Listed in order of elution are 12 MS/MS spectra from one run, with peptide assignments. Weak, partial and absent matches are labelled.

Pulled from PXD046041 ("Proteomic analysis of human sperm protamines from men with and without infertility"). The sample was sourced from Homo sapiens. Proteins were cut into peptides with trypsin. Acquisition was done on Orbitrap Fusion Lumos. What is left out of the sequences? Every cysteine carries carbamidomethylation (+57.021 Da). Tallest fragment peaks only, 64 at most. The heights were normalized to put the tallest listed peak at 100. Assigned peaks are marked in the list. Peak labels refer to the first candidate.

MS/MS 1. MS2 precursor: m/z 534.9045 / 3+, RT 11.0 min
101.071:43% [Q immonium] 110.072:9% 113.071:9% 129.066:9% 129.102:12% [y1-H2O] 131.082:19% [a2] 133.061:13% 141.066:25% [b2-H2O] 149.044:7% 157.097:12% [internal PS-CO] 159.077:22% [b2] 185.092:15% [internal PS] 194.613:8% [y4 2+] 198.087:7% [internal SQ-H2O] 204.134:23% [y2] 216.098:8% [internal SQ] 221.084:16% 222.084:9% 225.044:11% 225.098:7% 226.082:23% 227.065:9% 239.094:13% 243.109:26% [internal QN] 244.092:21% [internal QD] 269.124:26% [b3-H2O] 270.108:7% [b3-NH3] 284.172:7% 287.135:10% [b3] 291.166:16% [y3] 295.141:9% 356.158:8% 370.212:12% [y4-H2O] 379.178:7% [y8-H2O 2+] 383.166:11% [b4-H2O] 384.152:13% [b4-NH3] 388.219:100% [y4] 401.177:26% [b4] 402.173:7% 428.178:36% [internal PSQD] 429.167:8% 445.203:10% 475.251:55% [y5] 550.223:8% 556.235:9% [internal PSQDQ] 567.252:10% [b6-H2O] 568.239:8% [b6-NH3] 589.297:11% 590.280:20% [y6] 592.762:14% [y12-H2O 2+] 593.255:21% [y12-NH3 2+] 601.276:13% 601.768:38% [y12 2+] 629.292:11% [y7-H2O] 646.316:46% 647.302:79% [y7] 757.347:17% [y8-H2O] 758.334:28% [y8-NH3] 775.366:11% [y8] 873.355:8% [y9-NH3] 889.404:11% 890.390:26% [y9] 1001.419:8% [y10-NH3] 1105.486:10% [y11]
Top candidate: GTQNPSQDQGN(deam)SPSGK
Estimated probability: 95%
Also possible: GTQNPSQDQ(deam)GNSPSGK 5%
Calculated mass: 1601.6918 Da
Order taken from the database: G1-T2, S6-Q7, G15-K16

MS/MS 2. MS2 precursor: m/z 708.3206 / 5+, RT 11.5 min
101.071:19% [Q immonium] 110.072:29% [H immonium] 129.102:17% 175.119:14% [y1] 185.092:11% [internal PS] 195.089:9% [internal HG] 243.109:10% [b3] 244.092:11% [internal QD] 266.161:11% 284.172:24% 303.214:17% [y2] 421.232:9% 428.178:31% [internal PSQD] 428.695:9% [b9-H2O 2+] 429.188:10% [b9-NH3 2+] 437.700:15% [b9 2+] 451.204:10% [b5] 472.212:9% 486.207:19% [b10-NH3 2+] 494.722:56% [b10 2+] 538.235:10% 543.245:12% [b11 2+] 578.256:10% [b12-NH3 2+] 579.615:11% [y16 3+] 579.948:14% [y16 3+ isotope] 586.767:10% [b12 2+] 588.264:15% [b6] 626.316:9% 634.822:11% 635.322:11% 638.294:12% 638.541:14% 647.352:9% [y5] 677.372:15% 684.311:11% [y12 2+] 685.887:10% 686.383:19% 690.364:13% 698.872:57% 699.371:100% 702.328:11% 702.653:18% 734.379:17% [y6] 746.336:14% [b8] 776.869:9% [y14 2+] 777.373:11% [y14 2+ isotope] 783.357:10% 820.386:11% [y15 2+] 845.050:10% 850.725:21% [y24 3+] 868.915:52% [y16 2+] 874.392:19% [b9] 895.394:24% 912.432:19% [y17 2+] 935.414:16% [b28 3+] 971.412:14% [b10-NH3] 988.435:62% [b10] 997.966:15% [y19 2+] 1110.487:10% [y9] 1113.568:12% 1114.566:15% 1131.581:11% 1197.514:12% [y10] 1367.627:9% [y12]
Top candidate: GGQAHHGTQNPSQDQGNSPSGKGLSSQ(deam)CSNTEKR
Estimated probability: 70%
Also possible: GGQAHHGTQNPSQDQGNSPSGKGLSSQCSN(deam)TEKR 20%

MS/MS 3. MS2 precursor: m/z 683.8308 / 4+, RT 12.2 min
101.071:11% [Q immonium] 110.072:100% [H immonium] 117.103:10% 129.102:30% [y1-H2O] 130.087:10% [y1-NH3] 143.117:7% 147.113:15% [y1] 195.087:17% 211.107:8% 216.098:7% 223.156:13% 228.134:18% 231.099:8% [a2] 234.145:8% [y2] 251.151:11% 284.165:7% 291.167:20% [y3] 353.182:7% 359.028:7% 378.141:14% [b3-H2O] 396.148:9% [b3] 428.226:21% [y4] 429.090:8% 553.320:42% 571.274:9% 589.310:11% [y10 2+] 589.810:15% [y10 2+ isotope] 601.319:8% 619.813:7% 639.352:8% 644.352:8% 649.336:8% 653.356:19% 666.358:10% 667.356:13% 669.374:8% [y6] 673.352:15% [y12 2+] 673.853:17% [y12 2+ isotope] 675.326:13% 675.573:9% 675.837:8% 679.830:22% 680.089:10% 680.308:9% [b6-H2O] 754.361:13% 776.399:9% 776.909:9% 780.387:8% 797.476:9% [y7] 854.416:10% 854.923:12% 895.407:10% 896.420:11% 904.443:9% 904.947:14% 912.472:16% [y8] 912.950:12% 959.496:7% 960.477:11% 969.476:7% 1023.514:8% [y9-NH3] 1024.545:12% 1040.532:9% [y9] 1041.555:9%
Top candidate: EEHSSKVQ(deam)TSLCPAHQDKLQHGSK
Estimated probability: 35%
Also possible: EEHSSKVQTSLCPAHQ(deam)DKLQHGSK 15%

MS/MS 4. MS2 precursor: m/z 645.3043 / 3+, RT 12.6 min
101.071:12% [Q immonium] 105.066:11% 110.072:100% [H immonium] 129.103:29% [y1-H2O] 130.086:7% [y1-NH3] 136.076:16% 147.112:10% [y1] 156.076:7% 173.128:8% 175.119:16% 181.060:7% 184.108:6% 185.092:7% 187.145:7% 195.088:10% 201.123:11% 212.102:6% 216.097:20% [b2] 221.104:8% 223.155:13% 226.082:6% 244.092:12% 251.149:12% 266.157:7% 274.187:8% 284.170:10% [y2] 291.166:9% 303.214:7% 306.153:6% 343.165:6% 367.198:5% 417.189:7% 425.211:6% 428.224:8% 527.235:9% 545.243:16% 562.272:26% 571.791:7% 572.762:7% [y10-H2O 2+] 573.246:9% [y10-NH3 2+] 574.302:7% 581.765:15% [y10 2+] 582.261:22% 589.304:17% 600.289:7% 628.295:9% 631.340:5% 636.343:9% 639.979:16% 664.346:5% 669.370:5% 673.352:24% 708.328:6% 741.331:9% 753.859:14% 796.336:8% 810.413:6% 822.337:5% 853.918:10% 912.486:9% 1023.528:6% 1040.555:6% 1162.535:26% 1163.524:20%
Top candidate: SQN(deam)QVTIPSQDQEHGHK
Estimated probability: 25%
Also possible: SQNQ(deam)VTIPSQDQEHGHK 20%; SQNQVTIPSQDQ(deam)EHGHK 5%

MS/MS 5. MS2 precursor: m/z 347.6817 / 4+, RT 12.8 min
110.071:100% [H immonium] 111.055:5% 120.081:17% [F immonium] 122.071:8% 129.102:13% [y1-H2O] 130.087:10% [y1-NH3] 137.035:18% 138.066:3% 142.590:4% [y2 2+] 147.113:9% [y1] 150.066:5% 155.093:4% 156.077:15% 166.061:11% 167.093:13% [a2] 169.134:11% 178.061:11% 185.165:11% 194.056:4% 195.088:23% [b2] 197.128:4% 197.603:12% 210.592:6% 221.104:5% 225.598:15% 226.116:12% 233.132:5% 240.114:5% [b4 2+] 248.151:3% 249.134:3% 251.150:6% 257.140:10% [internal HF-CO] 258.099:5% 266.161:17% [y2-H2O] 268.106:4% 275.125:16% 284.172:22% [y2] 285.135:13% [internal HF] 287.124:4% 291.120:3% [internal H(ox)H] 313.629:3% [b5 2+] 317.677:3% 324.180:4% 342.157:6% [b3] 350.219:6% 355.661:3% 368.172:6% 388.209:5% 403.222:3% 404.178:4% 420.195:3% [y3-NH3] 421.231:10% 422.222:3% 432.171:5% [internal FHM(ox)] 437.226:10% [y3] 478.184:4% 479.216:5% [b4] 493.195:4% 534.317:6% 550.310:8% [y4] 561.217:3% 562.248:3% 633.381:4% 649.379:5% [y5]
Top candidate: GHFHM(ox)IVIH(ox)HK
Estimated probability: 65%

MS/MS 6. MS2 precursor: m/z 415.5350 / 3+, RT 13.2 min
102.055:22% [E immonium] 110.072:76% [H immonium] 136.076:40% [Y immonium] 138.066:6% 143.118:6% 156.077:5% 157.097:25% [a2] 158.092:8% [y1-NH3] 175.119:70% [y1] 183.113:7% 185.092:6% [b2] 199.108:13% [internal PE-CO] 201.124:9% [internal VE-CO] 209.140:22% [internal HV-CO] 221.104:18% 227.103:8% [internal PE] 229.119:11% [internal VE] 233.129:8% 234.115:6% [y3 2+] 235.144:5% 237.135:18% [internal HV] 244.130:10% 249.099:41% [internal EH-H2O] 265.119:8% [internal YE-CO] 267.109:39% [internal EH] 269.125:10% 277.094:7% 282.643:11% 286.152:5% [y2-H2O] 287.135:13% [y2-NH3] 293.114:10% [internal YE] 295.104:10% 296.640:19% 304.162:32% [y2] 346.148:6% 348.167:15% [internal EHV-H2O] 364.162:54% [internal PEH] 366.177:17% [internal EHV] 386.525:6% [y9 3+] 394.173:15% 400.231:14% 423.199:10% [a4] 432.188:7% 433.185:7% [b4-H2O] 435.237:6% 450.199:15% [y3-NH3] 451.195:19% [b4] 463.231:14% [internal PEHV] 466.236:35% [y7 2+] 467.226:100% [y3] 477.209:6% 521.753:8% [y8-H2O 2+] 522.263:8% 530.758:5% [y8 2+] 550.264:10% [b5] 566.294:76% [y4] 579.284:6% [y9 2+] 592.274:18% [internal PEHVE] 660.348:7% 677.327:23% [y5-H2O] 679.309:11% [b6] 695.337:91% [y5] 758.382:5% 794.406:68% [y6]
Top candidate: SPEHVEVYER
Estimated probability: 99%
Calculated mass: 1243.5833 Da
Order taken from the database: none

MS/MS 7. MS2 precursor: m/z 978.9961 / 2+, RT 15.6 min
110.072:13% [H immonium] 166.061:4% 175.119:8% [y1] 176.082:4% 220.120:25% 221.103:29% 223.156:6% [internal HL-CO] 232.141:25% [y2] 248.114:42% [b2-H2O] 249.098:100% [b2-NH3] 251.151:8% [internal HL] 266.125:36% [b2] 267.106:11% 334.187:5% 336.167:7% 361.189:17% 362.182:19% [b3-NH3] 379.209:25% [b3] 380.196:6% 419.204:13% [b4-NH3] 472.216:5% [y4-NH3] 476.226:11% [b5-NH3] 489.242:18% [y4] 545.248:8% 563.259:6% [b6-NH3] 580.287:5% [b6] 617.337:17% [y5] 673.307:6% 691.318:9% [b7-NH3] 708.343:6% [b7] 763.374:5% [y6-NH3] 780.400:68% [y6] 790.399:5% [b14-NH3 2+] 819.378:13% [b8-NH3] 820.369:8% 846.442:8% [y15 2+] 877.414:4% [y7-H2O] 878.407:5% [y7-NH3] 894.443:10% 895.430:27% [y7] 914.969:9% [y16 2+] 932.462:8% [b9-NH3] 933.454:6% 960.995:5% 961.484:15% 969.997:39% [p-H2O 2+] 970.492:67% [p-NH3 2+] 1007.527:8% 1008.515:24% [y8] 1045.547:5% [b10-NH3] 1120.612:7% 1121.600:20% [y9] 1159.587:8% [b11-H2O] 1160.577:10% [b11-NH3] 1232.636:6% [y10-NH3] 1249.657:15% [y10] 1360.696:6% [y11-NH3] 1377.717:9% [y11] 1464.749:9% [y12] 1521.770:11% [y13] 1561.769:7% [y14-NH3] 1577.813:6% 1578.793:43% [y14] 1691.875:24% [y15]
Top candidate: QHLGGSQQLLN(deam)YKQEGR
Estimated probability: 98%
Calculated mass: 1955.9813 Da
Order taken from the database: Q14-E15

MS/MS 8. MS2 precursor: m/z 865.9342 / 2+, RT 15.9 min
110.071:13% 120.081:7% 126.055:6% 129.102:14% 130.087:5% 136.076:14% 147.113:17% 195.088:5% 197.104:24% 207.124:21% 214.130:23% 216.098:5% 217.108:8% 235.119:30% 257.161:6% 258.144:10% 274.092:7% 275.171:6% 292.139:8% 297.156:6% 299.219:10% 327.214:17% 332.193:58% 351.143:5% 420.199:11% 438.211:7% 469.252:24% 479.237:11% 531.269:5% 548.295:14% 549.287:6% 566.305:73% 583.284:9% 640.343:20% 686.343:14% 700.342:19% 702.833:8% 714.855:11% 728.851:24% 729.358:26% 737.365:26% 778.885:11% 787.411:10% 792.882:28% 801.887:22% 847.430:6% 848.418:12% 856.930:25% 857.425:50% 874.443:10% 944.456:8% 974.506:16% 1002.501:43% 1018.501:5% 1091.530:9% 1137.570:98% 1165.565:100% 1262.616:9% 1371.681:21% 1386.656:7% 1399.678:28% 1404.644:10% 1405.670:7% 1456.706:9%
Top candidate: no peptide assigned

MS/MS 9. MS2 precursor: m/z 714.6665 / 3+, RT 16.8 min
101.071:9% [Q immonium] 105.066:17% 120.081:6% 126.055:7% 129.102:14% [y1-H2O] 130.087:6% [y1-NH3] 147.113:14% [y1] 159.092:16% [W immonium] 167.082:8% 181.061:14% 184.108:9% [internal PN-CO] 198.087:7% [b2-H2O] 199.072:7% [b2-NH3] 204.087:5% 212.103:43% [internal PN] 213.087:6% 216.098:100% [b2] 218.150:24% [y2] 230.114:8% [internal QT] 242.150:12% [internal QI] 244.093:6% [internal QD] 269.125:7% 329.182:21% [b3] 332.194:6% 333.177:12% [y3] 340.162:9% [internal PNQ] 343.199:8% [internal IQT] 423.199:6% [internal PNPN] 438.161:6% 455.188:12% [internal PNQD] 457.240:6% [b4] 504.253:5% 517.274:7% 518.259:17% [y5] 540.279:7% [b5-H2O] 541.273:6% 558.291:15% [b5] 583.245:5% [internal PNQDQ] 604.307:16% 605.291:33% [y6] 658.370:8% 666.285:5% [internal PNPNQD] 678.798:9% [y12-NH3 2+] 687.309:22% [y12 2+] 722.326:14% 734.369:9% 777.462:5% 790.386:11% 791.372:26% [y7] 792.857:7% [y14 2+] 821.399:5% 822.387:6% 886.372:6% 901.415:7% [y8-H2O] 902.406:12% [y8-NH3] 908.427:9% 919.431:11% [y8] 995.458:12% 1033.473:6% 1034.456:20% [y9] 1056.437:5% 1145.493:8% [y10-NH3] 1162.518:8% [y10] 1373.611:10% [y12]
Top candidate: SQIQTPNPNQDQWSGQN(deam)AK
Estimated probability: 65%
Also possible: SQIQTPNPNQDQWSGQ(deam)NAK 30%

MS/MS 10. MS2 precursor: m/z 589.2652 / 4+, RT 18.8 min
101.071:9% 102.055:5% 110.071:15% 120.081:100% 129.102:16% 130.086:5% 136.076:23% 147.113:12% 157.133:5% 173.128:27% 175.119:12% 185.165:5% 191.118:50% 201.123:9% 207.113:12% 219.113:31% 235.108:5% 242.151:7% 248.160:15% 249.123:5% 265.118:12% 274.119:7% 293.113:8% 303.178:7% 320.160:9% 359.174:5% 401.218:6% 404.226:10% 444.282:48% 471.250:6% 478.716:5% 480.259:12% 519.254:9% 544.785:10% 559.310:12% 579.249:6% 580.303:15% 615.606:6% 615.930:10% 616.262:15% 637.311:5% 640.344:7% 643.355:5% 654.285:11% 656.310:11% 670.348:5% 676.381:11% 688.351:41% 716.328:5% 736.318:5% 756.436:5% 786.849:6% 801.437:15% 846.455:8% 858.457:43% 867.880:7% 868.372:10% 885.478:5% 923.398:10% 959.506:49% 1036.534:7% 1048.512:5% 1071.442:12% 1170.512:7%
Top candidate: none found

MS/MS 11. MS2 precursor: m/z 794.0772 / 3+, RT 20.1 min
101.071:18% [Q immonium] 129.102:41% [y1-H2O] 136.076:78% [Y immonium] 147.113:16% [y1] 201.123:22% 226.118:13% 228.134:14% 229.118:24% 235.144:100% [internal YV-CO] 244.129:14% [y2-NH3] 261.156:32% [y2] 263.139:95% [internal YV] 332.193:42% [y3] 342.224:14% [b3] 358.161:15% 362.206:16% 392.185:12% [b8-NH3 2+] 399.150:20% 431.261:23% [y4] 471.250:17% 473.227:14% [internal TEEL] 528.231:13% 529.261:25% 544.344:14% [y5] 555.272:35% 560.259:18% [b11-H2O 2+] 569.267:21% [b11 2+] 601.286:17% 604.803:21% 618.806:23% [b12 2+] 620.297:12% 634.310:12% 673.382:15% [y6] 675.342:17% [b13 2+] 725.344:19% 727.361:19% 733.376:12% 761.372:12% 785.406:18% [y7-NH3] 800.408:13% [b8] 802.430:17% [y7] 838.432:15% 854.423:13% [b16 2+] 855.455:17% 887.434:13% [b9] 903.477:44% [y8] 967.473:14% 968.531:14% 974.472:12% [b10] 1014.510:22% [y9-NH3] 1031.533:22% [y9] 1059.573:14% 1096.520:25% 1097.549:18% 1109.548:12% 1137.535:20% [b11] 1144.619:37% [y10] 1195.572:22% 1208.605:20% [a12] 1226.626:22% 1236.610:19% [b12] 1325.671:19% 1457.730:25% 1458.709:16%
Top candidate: GRKQGGSQ(deam)SSYVLQTEELVANK
Estimated probability: 55%
Also possible: GRKQ(deam)GGSQSSYVLQTEELVANK 40%

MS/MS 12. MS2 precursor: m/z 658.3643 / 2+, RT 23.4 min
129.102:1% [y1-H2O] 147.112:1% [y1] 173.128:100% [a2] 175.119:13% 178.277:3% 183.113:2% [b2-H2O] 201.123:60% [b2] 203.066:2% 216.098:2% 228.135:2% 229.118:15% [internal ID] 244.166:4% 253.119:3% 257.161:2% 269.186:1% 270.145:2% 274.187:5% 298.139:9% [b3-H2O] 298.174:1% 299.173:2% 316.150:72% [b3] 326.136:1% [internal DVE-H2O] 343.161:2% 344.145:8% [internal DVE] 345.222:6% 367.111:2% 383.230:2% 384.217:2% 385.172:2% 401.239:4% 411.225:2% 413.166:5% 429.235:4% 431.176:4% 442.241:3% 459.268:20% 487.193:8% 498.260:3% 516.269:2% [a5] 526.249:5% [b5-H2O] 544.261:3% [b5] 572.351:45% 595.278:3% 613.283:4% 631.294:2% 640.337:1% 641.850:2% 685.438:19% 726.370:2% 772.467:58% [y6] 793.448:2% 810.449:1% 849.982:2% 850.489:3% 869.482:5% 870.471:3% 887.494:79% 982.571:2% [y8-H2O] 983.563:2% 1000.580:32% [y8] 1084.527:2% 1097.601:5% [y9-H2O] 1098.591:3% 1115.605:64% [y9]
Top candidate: SIDVELRQIDK
Estimated probability: 45%
Also possible: SLDITPGKNSRK 10%